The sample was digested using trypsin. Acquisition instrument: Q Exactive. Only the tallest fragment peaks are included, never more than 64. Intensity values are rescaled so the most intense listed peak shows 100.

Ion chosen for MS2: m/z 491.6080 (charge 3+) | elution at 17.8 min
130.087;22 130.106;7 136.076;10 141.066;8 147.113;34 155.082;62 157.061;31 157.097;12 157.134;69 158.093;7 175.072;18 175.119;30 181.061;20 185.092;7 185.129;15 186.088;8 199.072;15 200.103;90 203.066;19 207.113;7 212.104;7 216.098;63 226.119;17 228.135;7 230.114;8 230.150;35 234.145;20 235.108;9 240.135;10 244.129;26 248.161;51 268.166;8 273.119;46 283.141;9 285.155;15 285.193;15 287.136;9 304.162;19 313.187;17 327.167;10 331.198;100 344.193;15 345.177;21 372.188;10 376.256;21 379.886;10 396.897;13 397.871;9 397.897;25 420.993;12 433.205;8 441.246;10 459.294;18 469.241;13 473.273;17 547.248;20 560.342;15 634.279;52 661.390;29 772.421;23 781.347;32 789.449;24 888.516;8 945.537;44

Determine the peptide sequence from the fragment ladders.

In neutral form, the 3+ precursor at m/z 491.6080 has a mass of 1471.802 Da.

y ladder, starting at 19.018 for water plus a proton, read from the C-terminus:
y1 147.113: +128.095 = K
y2 234.145: +87.032 = S
y3 331.198: +97.053 = P
y4 459.294: +128.096 = K
y5 560.342: +101.048 = T
y6 661.390: +101.048 = T
y7 789.449: +128.059 = Q
y8 888.516: +99.067 = V
y9 945.537: +57.021 = G
Remaining mass between the last y ion and MH+: 527.27 = an unassigned stretch

For the b series, read from the N-terminus and start from a proton (1.007):
b? 200.103: +199.096 = tentatively A + Q, order unknown
b? 313.187: +113.084 = L/I

Between the cleavages of b 313.187 and y 945.537, by the precursor mass: 215.09 = tentatively N + T, or Q + S, order unknown

Result: {199.096}L{215.09}GVQTTKPSK, incomplete where a mass is shown. L is written for L/I.

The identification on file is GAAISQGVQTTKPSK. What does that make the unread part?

GAA accounts for the 199.096 gap (calc. 199.096).
SQ accounts for the 215.09 gap (calc. 215.091).
Its calculated mass is 1471.799 Da, and the precursor gives 1471.802.

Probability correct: 99%
Ions assigned:
y1: 147.113
y2: 234.145
y3: 331.198
y4: 459.294
y4²⁺: 230.150
y5: 560.342
y6: 661.390
y7: 789.449
y8: 888.516
y9: 945.537
y9²⁺: 473.273
b3: 200.103
b4: 313.187
y1-NH3: 130.087
y3-H2O²⁺: 157.097
y7-NH3: 772.421
a4: 285.193
internal SQG: 273.119
internal QGV: 285.155
internal SQGV: 372.188